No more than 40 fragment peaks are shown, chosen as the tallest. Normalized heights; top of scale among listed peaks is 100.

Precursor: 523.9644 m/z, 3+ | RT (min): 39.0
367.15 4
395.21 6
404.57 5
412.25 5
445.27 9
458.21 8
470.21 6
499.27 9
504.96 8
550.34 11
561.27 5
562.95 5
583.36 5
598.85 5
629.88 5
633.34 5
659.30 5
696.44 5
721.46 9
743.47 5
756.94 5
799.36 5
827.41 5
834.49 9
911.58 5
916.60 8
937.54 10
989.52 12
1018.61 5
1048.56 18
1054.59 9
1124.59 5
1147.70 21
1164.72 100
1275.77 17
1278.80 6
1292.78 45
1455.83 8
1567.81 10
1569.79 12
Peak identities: 1164.72 = y11, 1292.78 = y12, 1147.70 = y11-NH3, 1275.77 = y12-NH3, 445.27 = y4, 1054.59 = b10, 1455.83 = y13, 504.96 = y14^3+, 827.41 = b8, 756.94 = y14^2+, 743.47 = y7, 911.58 = y9
Best match: GGYQPRPAKVAIGQK 99%
Mods: none
Monoisotopic mass: 1568.8787 Da
Precursor error: -4.7 ppm
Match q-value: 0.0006
Measured neutral mass: 1568.871 Da
Termini: one end was not made by the enzyme
Residues the ladder does not order: P5-R6, P7-A8, K9-V10, I12-K15

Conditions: Species sampled: Sus scrofa domesticus. Recorded for this sample: material: wound fluid from dressing; time: 24 hours post infection (day 1); extract: endogenous peptides (30 kDa filtrate). Digestion protease: trypsin. The instrument was timsTOF HT.